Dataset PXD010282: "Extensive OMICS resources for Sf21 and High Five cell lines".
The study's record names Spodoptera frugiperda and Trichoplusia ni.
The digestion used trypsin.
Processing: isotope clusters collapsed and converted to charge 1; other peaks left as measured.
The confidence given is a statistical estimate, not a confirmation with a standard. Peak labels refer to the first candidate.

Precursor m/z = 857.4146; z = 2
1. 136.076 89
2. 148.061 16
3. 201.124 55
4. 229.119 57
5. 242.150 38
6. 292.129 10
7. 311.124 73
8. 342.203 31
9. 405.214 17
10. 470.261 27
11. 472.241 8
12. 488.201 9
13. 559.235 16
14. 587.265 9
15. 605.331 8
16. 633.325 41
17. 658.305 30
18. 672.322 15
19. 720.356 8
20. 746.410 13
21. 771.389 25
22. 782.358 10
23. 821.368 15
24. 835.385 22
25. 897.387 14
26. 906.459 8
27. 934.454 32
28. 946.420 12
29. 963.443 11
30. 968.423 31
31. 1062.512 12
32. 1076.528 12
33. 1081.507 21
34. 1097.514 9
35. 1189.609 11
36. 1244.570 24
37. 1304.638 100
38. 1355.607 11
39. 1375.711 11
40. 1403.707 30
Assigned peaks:
y1: 148.06
y2: 311.12
y6: 782.36
y7: 897.39
y8: 968.42
y9: 1081.51
y10: 1244.57
b2: 229.12
b3: 342.20
b4: 470.26
b5: 633.33
b6: 746.41
b10: 1189.61
b11: 1304.64
b12: 1403.71
y11-NH3: 1355.61
a2: 201.12
a5: 605.33
a12: 1375.71
int(IQ): 242.15
int(QY): 292.13
int(IQY): 405.21
int(KEDV): 472.24
int(DKED): 488.20
Imm-Y: 136.08
Rank 1: DIIQYIADKEDVYE - very high, 99%
Chemical formula: C77H116N16O28
Theoretical neutral mass: 1712.8145 Da
Precursor error: +0.1 ppm
Intensity explained: 76%
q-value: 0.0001
Source protein: Acyl carrier protein (LOC113501740, A0A7E5WDL5)
Protein positions: 142-155
Organism: Trichoplusia ni
Measured neutral mass: 1712.815 Da
Order not fixed by the main ion series: D1-I2, K9-E10